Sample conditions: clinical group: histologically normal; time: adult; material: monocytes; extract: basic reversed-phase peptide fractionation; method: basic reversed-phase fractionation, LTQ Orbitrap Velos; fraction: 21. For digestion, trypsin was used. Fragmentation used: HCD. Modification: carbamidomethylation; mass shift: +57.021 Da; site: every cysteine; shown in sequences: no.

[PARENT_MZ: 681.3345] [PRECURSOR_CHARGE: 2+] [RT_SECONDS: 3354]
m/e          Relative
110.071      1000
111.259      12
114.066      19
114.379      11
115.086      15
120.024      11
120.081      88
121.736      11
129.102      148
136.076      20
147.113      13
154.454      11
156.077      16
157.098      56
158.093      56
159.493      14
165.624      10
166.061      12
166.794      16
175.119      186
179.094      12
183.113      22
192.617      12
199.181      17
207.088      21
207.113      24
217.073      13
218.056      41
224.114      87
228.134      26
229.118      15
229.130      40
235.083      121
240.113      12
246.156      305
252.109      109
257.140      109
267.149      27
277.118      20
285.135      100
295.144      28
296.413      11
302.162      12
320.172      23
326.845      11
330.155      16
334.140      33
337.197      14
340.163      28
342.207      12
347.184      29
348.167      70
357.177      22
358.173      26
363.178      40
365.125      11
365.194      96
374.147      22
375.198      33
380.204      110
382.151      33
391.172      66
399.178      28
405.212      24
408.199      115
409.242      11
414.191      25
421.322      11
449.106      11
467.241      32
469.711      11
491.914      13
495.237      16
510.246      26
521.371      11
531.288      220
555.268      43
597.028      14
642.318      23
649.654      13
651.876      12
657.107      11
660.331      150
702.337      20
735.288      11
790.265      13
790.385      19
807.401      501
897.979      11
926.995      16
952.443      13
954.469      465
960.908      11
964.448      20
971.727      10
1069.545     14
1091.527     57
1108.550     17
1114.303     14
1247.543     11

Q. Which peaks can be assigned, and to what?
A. 110.071 [imm(H)]; 120.081 [imm(F)]; 129.102 [a1]; 157.098 [b1]; 158.093 [y1-NH3]; 175.119 [y1]; 224.114 [internal NH-CO]; 229.118 [internal VE]; 229.130 [y2-NH3]; 246.156 [y2]; 252.109 [internal NH]; 257.140 [y5-H2O++]; 267.149 [internal FF-CO]; 277.118 [internal FE]; 285.135 [internal HF]; 295.144 [internal FF]; 334.140 [internal FEG]; 357.177 [internal GVEA]; 358.173 [y3-NH3]; 375.198 [y3]; 380.204 [a3]; 391.172 [b3-NH3]; 399.178 [internal NHF]; 408.199 [b3]; 531.288 [y5]; 555.268 [b4]; 642.318 [y6-H2O]; 660.331 [y6]; 702.337 [b5]; 807.401 [y7]; 954.469 [y8]; 1091.527 [y9]

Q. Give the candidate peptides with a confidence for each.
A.
#1 (+43.01)-LNHFFEGVEAR (confidence 99%)

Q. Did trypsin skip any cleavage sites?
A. There are none.

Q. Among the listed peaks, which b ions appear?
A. b1, b3, b4 and b5.